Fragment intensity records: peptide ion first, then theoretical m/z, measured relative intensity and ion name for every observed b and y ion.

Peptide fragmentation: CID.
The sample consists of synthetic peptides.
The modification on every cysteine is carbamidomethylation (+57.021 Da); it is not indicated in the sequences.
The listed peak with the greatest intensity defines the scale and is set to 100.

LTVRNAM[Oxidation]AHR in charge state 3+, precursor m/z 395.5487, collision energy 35
[156.593,1%] y2^2;
[175.119,2%] y1;
[192.111,1%] y3^2;
[215.139,8%] b2;
[235.658,1%] b4^2;
[265.629,3%] y4^2;
[292.679,1%] b5^2;
[301.147,2%] y5^2;
[312.178,2%] y2;
[314.207,2%] b3;
[328.198,3%] b6^2;
[358.169,3%] y6^2;
[383.215,11%] y3;
[401.716,1%] b7^2;
[436.219,8%] y7^2;
[437.234,1%] b8^2;
[470.309,1%] b4;
[485.754,100%] y8^2;
[505.764,3%] b9^2;
[530.250,2%] y4;
[536.277,52%] y9^2;
[584.352,1%] b5;
[601.287,1%] y5;
[655.389,1%] b6;
[715.330,1%] y6;
[873.461,1%] b8

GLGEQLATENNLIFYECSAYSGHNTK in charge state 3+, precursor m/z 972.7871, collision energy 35
[322.162,1%] y6^2;
[357.177,3%] b4;
[362.203,3%] y3;
[439.212,1%] y8^2;
[482.728,1%] y9^2;
[485.235,2%] b5;
[499.262,1%] y4;
[556.284,4%] y5;
[598.320,7%] b6;
[627.264,4%] y11^2;
[643.316,3%] y6;
[669.357,9%] b7;
[708.796,3%] y12^2;
[770.404,4%] b8;
[782.330,12%] y13^2;
[806.379,5%] y7;
[838.872,3%] y14^2;
[877.416,5%] y8;
[895.414,3%] y15^2;
[899.447,13%] b9;
[952.436,17%] y16^2;
[964.448,14%] y9;
[1009.457,13%] y17^2;
[1013.490,2%] b10;
[1073.979,14%] y18^2;
[1124.479,84%] y10;
[1124.502,84%] y19^2;
[1127.533,4%] b11;
[1160.021,100%] y20^2;
[1216.563,44%] y21^2;
[1253.521,5%] y11;
[1280.592,23%] y22^2;
[1345.114,3%] y23^2;
[1353.701,7%] b13;
[1373.624,8%] y24^2;
[1385.624,3%] b25^2;
[1416.585,3%] y12;
[1500.769,1%] b14;
[1563.653,5%] y13;
[1663.833,1%] b15;
[1676.737,2%] y14;
[1789.821,1%] y15

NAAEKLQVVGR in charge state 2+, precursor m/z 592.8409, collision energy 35
[175.119,6%] y1;
[186.087,15%] b2;
[232.140,22%] y2;
[257.124,19%] b3;
[314.177,3%] b6^2;
[331.209,25%] y3;
[386.167,24%] b4;
[400.261,15%] y7^2;
[430.277,40%] y4;
[464.782,12%] y8^2;
[477.274,3%] b9^2;
[500.301,62%] y9^2;
[505.785,3%] b10^2;
[514.262,43%] b5;
[535.819,50%] y10^2;
[558.336,68%] y5;
[627.346,24%] b6;
[671.420,100%] y6;
[755.405,11%] b7;
[799.515,54%] y7;
[854.473,10%] b8;
[928.557,38%] y8;
[953.541,19%] b9;
[999.595,16%] y9;
[1010.563,8%] b10;
[1070.632,1%] y10

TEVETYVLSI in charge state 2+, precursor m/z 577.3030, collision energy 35
[219.134,63%] y2;
[231.098,11%] b2;
[330.166,7%] b3;
[332.218,51%] y3;
[431.286,61%] y4;
[459.209,14%] b4;
[560.256,53%] b5;
[594.350,35%] y5;
[695.397,19%] y6;
[723.320,78%] b6;
[822.388,100%] b7;
[824.440,8%] y7;
[923.508,10%] y8;
[935.472,93%] b8;
[1022.504,59%] b9;
[1052.551,1%] y9

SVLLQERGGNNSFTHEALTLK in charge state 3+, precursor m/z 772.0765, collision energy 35
[260.197,5%] y2;
[300.192,21%] b3;
[361.245,10%] y3;
[406.237,17%] y7^2;
[413.276,5%] b4;
[442.253,2%] b8^2;
[456.761,25%] y8^2;
[470.764,1%] b9^2;
[474.329,9%] y4;
[527.786,3%] b10^2;
[530.295,13%] y9^2;
[541.334,5%] b5;
[545.366,24%] y5;
[573.811,15%] y10^2;
[584.807,4%] b11^2;
[628.323,12%] b12^2;
[630.833,10%] y11^2;
[670.377,12%] b6;
[674.408,35%] y6;
[687.854,8%] y12^2;
[716.365,8%] y13^2;
[744.876,17%] y14^2;
[752.381,8%] b14^2;
[811.467,43%] y7;
[820.911,11%] b15^2;
[822.926,21%] y15^2;
[826.478,15%] b7;
[883.500,5%] b8;
[885.432,36%] b16^2;
[887.448,51%] y16^2;
[912.515,57%] y8;
[920.950,30%] b17^2;
[940.521,5%] b9;
[951.477,84%] y17^2;
[977.492,43%] b18^2;
[1008.019,100%] y18^2;
[1028.016,24%] b19^2;
[1054.564,17%] b10;
[1059.583,27%] y9;
[1084.558,28%] b20^2;
[1114.095,2%] y20^2;
[1146.615,11%] y10;
[1168.607,10%] b11;
[1255.639,9%] b12;
[1260.658,3%] y11;
[1402.707,9%] b13;
[1503.755,9%] b14

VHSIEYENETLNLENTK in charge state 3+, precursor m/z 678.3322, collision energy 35
[219.129,3%] b4^2;
[237.135,6%] b2;
[246.127,7%] y4^2;
[248.160,6%] y2;
[283.650,3%] b5^2;
[324.167,4%] b3;
[362.203,24%] y3;
[365.182,3%] b6^2;
[416.232,13%] y7^2;
[429.703,5%] b7^2;
[437.251,6%] b4;
[466.756,14%] y8^2;
[486.725,14%] b8^2;
[491.246,45%] y4;
[531.277,18%] y9^2;
[551.246,52%] b9^2;
[566.293,17%] b5;
[588.299,28%] y10^2;
[601.770,25%] b10^2;
[604.330,43%] y5;
[652.820,13%] y11^2;
[658.312,71%] b11^2;
[715.333,34%] b12^2;
[718.373,100%] y6;
[729.357,16%] b6;
[734.352,6%] y12^2;
[771.875,34%] b13^2;
[798.873,7%] y13^2;
[831.457,42%] y7;
[836.397,55%] b14^2;
[855.415,5%] y14^2;
[858.399,24%] b7;
[893.418,37%] b15^2;
[932.505,35%] y8;
[943.942,13%] b16^2;
[967.461,6%] y16^2;
[972.442,34%] b8;
[1061.547,7%] y9;
[1101.485,11%] b9;
[1175.590,6%] y10;
[1202.532,5%] b10;
[1315.616,2%] b11;
[1429.659,1%] b12;
[1542.743,1%] b13

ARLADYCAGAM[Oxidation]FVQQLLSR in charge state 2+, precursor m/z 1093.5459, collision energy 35
[341.230,1%] b3;
[375.235,1%] y3;
[412.267,3%] b4;
[488.319,2%] y4;
[489.727,1%] b9^2;
[525.245,1%] b10^2;
[527.294,100%] b5;
[569.308,1%] y9^2;
[598.763,1%] b11^2;
[616.378,3%] y5;
[633.337,1%] y11^2;
[672.297,1%] b12^2;
[690.357,4%] b6;
[721.831,1%] b13^2;
[744.436,5%] y6;
[748.871,1%] y13^2;
[785.861,1%] b14^2;
[830.403,1%] y14^2;
[843.505,3%] y7;
[850.388,5%] b7;
[906.432,1%] b16^2;
[921.425,11%] b8;
[923.435,2%] y16^2;
[978.446,3%] b9;
[979.977,6%] y17^2;
[990.573,5%] y8;
[1006.490,2%] b18^2;
[1049.483,11%] b10;
[1058.027,3%] y18^2;
[1137.609,1%] y9;
[1196.519,3%] b11;
[1208.646,1%] y10;
[1265.667,4%] y11;
[1336.704,3%] y12;
[1343.587,2%] b12;
[1442.656,3%] b13;
[1496.735,3%] y13;
[1570.714,2%] b14;
[1659.798,35%] y14;
[1698.773,1%] b15;
[1774.825,1%] y15;
[1811.857,1%] b16;
[1845.862,1%] y16;
[1924.941,1%] b17;
[1958.946,1%] y17

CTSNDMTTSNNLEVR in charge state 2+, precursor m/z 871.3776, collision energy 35
[262.086,3%] b2;
[274.187,13%] y2;
[349.118,2%] b3;
[403.230,28%] y3;
[416.220,1%] y7^2;
[463.161,3%] b4;
[516.314,16%] y4;
[517.267,2%] y9^2;
[578.188,18%] b5;
[630.357,23%] y5;
[640.301,1%] y11^2;
[697.322,1%] y12^2;
[709.228,15%] b6;
[740.838,10%] y13^2;
[744.400,33%] y6;
[791.362,2%] y14^2;
[810.276,14%] b7;
[831.432,75%] y7;
[911.323,7%] b8;
[932.480,90%] y8;
[998.355,7%] b9;
[1033.527,100%] y9;
[1112.398,6%] b10;
[1164.568,49%] y10;
[1226.441,5%] b11;
[1279.595,22%] y11;
[1339.525,14%] b12;
[1393.638,13%] y12;
[1468.568,11%] b13;
[1480.670,20%] y13;
[1567.636,13%] b14;
[1581.717,1%] y14

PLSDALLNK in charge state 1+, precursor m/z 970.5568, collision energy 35
[298.176,11%] b3;
[374.240,11%] y3;
[413.203,76%] b4;
[484.240,34%] b5;
[487.324,18%] y4;
[558.361,66%] y5;
[597.324,100%] b6;
[673.388,14%] y6;
[710.408,72%] b7;
[760.420,36%] y7;
[824.451,41%] b8;
[873.504,7%] y8

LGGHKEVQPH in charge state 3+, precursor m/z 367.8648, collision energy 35
[127.068,1%] y2^2;
[156.077,3%] y1;
[171.113,2%] b2;
[183.100,1%] b4^2;
[191.098,1%] y3^2;
[228.134,1%] b3;
[240.632,1%] y4^2;
[247.148,1%] b5^2;
[253.130,5%] y2;
[305.153,2%] y5^2;
[311.669,7%] b6^2;
[361.203,5%] b7^2;
[381.188,2%] y3;
[425.233,2%] b8^2;
[437.730,5%] y7^2;
[466.241,12%] y8^2;
[473.759,1%] b9^2;
[480.257,2%] y4;
[493.288,1%] b5;
[494.752,100%] y9^2;
[609.299,2%] y5;
[622.331,1%] b6;
[721.399,1%] b7;
[737.394,2%] y6;
[849.458,1%] b8